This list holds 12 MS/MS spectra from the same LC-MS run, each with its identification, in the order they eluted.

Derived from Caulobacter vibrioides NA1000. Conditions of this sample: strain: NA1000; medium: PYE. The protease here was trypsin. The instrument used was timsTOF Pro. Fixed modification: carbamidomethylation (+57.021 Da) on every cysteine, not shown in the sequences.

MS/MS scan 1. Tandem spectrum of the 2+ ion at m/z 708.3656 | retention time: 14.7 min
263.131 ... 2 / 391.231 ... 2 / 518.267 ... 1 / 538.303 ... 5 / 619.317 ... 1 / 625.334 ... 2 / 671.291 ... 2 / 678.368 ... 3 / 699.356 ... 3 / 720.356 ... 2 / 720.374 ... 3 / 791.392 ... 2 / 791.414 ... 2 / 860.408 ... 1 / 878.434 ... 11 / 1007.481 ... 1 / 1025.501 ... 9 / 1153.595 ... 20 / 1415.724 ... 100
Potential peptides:
#1 YVKFSATTSQQR | 99%
Assigned peaks:
* 391.231 = b3+
* 518.267 = y4+
* 538.303 = b4+
* 619.317 = y5+
* 625.334 = b5+
* 678.368 = b6-H2O+
* 699.356 = prec-H2O++
* 720.356 = y6+
* 791.392 = y7+
* 878.434 = y8+
* 1007.481 = y9-H2O+
* 1025.501 = y9+
* 1153.595 = y10+
* 1415.724 = prec+

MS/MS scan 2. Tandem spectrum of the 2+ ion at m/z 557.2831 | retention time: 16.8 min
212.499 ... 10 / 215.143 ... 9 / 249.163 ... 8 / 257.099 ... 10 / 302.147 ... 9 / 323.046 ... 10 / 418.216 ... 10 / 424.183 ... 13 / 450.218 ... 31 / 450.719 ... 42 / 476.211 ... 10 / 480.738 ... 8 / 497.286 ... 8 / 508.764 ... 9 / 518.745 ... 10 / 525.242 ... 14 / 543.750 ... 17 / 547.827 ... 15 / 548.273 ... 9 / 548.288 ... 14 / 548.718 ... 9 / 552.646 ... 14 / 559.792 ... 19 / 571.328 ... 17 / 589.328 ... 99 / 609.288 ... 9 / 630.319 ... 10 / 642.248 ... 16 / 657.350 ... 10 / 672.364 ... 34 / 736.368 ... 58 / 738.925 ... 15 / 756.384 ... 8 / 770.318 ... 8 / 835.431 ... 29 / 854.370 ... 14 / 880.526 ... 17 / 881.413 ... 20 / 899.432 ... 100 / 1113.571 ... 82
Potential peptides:
#1 TLYM[Oxidation]SGGQIK | 90%
Assigned peaks:
* 418.216 = y8-CH4SO++
* 450.218 = y8++
* 525.242 = b4+
* 548.273 = prec-H2O++
* 571.328 = y6-H2O+
* 589.328 = y6+
* 672.364 = y7-CH4SO+
* 736.368 = y7+
* 835.431 = y8-CH4SO+
* 854.370 = b8+
* 881.413 = y8-H2O+
* 899.432 = y8+

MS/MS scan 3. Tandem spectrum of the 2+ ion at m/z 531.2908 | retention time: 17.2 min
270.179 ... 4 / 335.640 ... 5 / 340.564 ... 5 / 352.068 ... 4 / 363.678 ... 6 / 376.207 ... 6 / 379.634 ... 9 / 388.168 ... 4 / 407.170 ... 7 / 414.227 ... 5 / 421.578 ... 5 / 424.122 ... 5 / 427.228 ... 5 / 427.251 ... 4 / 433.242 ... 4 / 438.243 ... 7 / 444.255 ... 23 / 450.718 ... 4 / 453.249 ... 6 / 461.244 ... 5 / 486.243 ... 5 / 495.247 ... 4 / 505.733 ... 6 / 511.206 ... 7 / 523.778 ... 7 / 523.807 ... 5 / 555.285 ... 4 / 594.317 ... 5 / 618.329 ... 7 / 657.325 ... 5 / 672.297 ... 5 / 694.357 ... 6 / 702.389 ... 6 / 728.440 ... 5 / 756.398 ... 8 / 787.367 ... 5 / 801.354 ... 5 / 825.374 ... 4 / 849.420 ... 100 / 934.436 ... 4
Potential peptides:
#1 LVGGYQPTAR | 90%
Assigned peaks:
* 270.179 = b3+
* 427.228 = y4-NH3+
* 444.255 = y4+
* 555.285 = y5-NH3+
* 618.329 = b6+
* 849.420 = y8+

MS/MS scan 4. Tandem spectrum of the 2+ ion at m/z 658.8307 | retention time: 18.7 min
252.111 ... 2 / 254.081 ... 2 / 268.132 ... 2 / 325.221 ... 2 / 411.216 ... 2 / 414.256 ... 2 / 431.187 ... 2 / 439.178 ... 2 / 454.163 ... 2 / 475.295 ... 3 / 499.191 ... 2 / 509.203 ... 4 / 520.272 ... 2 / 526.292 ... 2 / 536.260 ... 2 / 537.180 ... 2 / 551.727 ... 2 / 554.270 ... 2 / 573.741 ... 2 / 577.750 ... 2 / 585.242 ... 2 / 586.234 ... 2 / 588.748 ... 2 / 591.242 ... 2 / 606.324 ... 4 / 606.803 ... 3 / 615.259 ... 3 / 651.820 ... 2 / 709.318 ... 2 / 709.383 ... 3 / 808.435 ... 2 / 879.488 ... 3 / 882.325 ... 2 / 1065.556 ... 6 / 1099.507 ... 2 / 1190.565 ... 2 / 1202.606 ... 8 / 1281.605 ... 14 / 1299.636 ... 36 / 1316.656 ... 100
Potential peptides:
#1 NHGEAVFSTGVAK | 90%
Assigned peaks:
* 252.111 = b2+
* 475.295 = y5+
* 509.203 = b5+
* 591.242 = b6-NH3+
* 709.383 = y7+
* 879.488 = y9+
* 1065.556 = y11+
* 1099.507 = b11+
* 1202.606 = y12+
* 1316.656 = prec+

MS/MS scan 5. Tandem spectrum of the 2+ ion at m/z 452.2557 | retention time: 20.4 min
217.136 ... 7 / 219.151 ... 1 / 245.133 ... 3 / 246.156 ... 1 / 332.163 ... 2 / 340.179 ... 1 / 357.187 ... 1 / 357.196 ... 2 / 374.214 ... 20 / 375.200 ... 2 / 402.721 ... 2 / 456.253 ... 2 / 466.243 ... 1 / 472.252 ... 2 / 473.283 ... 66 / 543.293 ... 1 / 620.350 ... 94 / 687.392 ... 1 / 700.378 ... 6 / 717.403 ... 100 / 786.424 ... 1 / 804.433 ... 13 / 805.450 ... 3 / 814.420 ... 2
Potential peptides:
#1 VSPFVQAR | 99%
Assigned peaks:
* 246.156 = y2+
* 332.163 = SPF internal
* 357.187 = y3-NH3+
* 374.214 = y3+
* 375.200 = FVQ internal
* 402.721 = y7++
* 456.253 = y4-NH3+
* 472.252 = PFVQ internal
* 473.283 = y4+
* 543.293 = PFVQA internal
* 620.350 = y5+
* 700.378 = y6-NH3+
* 717.403 = y6+
* 786.424 = y7-H2O+
* 804.433 = y7+

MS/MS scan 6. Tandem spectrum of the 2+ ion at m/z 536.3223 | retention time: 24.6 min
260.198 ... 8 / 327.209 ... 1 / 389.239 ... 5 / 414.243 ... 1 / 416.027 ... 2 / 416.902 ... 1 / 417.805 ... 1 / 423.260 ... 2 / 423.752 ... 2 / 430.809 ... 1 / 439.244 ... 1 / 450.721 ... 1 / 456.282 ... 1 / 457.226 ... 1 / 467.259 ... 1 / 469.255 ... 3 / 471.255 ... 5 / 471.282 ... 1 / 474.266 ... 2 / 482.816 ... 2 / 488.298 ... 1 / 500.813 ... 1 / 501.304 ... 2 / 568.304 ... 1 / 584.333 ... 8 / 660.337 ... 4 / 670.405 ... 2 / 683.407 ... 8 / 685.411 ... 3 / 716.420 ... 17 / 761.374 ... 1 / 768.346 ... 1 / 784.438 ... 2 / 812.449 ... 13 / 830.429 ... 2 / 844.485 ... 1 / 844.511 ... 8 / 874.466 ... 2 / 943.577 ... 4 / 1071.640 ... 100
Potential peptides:
#1 AGVKDIVEIK | 99%
Assigned peaks:
* 260.198 = y2+
* 389.239 = y3+
* 414.243 = y7-NH3++
* 456.282 = VKDI internal
* 457.226 = DIVE internal
* 471.255 = b5+
* 471.282 = y4-NH3+
* 500.813 = y9++
* 584.333 = b6+
* 683.407 = b7+
* 716.420 = y6+
* 812.449 = b8+
* 844.511 = y7+
* 943.577 = y8+
* 1071.640 = prec+

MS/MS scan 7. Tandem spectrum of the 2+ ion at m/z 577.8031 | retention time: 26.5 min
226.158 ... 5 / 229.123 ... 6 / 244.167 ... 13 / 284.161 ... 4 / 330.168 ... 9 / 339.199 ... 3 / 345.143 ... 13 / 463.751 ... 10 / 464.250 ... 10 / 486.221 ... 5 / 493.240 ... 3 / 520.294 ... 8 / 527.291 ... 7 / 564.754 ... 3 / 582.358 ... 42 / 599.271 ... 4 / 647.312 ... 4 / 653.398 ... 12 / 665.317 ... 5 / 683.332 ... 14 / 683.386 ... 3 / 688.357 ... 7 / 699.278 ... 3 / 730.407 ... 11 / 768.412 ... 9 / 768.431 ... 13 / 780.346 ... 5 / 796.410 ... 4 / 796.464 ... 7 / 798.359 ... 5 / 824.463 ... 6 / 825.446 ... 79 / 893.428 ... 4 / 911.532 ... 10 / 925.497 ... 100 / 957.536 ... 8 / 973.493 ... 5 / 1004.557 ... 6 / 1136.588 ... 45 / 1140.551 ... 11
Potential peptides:
#1 DLTGDAPAGIPK | 99%
Assigned peaks:
* 226.158 = y2-H2O+
* 244.167 = y2+
* 330.168 = b3+
* 345.143 = TGDA internal
* 463.751 = y10++
* 464.250 = y10++ 13C
* 520.294 = y11++
* 582.358 = y6+
* 653.398 = y7+
* 768.431 = y8+
* 780.346 = b9-H2O+
* 798.359 = b9+
* 825.446 = y9+
* 893.428 = b10-H2O+

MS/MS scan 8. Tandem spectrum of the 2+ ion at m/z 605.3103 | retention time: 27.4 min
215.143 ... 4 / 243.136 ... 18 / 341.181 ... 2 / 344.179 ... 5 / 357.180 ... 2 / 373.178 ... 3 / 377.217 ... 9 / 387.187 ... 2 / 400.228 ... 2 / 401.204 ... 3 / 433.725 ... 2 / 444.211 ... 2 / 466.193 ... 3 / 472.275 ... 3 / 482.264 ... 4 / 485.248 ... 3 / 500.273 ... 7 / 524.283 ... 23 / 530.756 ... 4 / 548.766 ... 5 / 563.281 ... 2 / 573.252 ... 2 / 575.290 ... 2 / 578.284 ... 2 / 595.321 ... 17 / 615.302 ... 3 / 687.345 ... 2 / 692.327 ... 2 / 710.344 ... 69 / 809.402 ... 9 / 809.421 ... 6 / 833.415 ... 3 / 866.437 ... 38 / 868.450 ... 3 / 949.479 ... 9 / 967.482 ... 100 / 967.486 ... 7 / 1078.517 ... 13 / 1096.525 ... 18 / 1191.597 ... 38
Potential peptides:
#1 IETGVDAFTTR | 99%
Assigned peaks:
* 215.143 = a2+
* 243.136 = b2+
* 344.179 = b3+
* 377.217 = y3+
* 387.187 = ETGV internal
* 401.204 = b4+
* 433.725 = y8++
* 472.275 = a5+
* 482.264 = b5-H2O+
* 500.273 = b5+
* 524.283 = y4+
* 548.766 = y10++
* 578.284 = y5-NH3+
* 595.321 = y5+
* 615.302 = b6+
* 692.327 = y6-H2O+
* 710.344 = y6+
* 809.421 = y7+
* 833.415 = b8+
* 866.437 = y8+
* 949.479 = y9-H2O+
* 967.486 = y9+
* 1078.517 = y10-H2O+
* 1096.525 = y10+

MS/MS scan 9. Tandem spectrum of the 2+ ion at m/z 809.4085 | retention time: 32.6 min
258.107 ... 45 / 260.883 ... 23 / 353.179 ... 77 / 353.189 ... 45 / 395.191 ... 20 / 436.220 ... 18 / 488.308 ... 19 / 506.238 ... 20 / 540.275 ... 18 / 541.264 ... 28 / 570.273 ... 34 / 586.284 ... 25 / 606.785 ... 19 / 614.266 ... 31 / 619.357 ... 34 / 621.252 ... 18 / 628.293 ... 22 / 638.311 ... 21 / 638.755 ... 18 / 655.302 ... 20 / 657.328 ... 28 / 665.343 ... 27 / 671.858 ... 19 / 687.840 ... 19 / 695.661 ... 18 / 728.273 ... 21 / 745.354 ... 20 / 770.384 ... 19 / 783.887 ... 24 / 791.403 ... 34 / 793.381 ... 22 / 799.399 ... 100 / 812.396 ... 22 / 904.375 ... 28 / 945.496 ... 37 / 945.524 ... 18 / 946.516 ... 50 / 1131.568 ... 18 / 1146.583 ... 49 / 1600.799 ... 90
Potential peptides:
#1 EQLTNSPQTMDLIK | 90%
Assigned peaks:
* 258.107 = b2+
* 353.179 = b3-H2O+
* 488.308 = y4+
* 586.284 = b5+
* 619.357 = y5+
* 655.302 = b6-H2O+
* 671.858 = y12-H2O++
* 945.496 = y8+
* 1146.583 = y10+

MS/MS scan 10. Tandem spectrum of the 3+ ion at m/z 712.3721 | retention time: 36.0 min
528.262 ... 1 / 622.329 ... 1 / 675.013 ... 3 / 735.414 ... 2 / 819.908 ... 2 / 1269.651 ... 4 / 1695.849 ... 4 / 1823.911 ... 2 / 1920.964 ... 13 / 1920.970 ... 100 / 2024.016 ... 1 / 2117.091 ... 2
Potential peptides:
#1 ITPQGYREPVQMINLGYR | 90%
Assigned peaks:
* 622.329 = y5+
* 735.414 = y6+
* 1269.651 = b11+
* 1695.849 = y14+
* 1823.911 = y15+
* 1920.970 = y16+

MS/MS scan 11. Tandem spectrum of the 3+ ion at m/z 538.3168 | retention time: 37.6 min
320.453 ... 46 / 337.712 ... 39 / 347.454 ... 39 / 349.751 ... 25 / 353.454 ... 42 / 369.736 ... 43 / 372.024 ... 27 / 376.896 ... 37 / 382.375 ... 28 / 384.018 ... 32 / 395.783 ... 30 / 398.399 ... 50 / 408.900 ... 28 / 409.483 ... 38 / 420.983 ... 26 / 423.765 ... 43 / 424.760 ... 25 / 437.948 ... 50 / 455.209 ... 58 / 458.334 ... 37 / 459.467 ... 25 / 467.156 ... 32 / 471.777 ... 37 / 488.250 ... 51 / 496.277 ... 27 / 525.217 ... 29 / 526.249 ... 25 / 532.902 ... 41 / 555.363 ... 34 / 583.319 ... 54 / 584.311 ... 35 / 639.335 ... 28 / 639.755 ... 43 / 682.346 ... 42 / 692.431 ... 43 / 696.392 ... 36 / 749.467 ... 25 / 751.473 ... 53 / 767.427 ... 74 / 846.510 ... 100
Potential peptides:
#1 LKPLEDAPGSFVLVK | 90%
Assigned peaks:
* 337.712 = y6-H2O++
* 423.765 = y8++
* 458.334 = y4+
* 488.250 = PGSFV internal
* 526.249 = PLEDA internal
* 692.431 = y6+
* 696.392 = b6+
* 749.467 = y7+
* 767.427 = b7+
* 846.510 = y8+

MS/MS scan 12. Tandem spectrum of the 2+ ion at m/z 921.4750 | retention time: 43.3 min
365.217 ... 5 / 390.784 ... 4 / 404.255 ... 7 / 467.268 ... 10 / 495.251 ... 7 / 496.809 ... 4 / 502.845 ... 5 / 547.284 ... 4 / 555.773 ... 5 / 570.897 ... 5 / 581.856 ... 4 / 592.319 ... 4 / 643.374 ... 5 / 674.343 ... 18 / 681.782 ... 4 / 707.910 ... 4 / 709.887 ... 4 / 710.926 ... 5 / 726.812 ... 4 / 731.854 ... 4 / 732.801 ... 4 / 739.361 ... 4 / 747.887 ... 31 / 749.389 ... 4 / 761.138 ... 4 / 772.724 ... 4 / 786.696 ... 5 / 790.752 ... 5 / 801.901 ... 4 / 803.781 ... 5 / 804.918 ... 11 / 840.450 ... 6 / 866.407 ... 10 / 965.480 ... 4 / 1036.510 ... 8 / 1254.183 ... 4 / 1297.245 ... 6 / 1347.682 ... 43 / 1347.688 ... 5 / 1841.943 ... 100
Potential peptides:
#1 YAIFPTLAVEMSDKTR | 90%
Assigned peaks:
* 404.255 = y3+
* 467.268 = a4+
* 495.251 = b4+
* 592.319 = b5+
* 674.343 = y12++
* 739.361 = y13-NH3++
* 747.887 = y13++
* 866.407 = y7+
* 965.480 = y8+
* 1036.510 = y9+
* 1347.688 = y12+
* 1841.943 = prec+